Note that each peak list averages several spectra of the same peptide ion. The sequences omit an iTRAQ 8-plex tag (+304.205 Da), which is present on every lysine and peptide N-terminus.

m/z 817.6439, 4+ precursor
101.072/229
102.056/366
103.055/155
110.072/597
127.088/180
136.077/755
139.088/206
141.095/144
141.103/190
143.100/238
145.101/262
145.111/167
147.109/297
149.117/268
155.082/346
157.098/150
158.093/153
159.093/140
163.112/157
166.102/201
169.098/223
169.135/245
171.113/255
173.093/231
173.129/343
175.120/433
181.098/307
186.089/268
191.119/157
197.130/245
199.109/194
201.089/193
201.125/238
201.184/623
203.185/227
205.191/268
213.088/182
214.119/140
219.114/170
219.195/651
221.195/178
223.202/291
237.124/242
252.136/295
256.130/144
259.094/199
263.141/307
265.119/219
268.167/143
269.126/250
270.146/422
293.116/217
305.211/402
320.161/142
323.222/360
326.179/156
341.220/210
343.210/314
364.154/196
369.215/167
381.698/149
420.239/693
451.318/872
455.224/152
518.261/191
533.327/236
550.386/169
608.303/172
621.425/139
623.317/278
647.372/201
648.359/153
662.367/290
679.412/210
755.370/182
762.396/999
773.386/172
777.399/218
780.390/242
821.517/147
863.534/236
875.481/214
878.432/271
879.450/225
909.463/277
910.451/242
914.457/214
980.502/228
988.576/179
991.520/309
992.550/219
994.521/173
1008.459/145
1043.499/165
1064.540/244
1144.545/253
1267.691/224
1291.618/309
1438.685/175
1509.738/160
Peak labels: 175.120 is y1 +R | 343.210 is y3 +PA | 662.367 is y6 +ATF | 777.399 is y7 +N[Deamidated] | 914.457 is y8 +H | 1043.499 is y9 +E | 1144.545 is y10 +T | 1291.618 is y11 +F | 1438.685 is y12 +F | 1509.738 is y13 +A | 755.370 is y13++ | 420.239 is b1 +D | 533.327 is b2 +L | 647.372 is b3 +N | 762.396 is b4 +D | 909.463 is b5 +F | 980.502 is b6 +A | 158.093 is y1-NH3 | 326.179 is y3-NH3 | 1064.540 is b7-NH3 | 320.161 is int FAT | 364.154 is int YEA | 102.056 is immonium E | 110.072 is immonium H | 136.077 is immonium Y | 305.211 is cleaved tag
Peptide matches:
1) DLNDFATVNATYEAFFTEHN[Deamidated]ATFPAR (99%)
Molecular formula: C141[13C]7H211N36[15N]O47; Calculated monoisotopic mass: 3266.5463 Da; Intensity explained: 32%; Bond coverage: 16 of 25; Organism: Escherichia coli

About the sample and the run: Organism(s): Escherichia coli. Method used for fragmentation: HCD.